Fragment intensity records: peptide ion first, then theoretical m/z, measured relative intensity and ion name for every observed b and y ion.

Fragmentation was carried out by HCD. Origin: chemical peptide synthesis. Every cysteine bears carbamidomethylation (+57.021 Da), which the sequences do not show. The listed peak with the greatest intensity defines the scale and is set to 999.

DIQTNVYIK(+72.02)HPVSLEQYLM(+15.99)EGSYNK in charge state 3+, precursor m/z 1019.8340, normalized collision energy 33
131.081 180 <y2^2>
147.113 538 <y1>
229.118 999 <b2>
261.156 908 <y2>
357.177 950 <b3>
424.219 327 <y3>
458.225 400 <b4>
568.273 448 <y5>
671.336 264 <b6>
697.315 443 <y6>
844.351 395 <y7>
957.435 356 <y8>
1567.812 337 <b13>
1773.836 345 <y15>

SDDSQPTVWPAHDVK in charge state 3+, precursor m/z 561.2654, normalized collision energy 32
147.113 384 <y1>
203.066 689 <b2>
246.181 646 <y2>
285.156 27 <y5^2>
318.093 211 <b3>
333.682 45 <y6^2>
361.208 95 <y3>
405.125 207 <b4>
426.722 25 <y7^2>
476.256 124 <y8^2>
533.184 108 <b5>
569.304 75 <y5>
575.306 371 <y10^2>
630.237 3 <b6>
666.357 999 <y6>
740.365 8 <y13^2>
830.353 74 <b8>
852.436 508 <y7>
951.505 114 <y8>
1052.552 63 <y9>
1149.605 255 <y10>
1277.664 7 <y11>

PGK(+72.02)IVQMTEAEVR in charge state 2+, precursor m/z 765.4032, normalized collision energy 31
175.119 105 <y1>
274.187 178 <y2>
348.208 5 <b6^2>
355.198 999 <b3>
403.230 15 <y3>
468.282 400 <b4>
474.267 73 <y4>
567.350 122 <b5>
603.310 45 <y5>
688.366 9 <y11^2>
695.409 52 <b6>
704.357 185 <y6>
826.449 44 <b7>
835.398 234 <y7>
963.456 397 <y8>
1056.539 4 <b9>
1062.525 544 <y9>
1175.609 237 <y10>
1256.619 9 <b11>
1375.725 22 <y11>
1432.746 82 <y12>

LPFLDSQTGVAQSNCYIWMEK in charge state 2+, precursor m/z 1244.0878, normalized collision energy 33
147.113 253 <y1>
211.144 520 <b2>
276.155 333 <y2>
358.213 696 <b3>
407.196 446 <y3>
471.297 180 <b4>
586.324 296 <b5>
593.275 999 <y4>
869.423 195 <y6>
1058.552 173 <b10>
1129.589 280 <b11>
1230.528 212 <y9>
1257.647 123 <b12>
1358.587 94 <y10>
1429.624 271 <y11>
1585.714 96 <y13>
1686.761 87 <y14>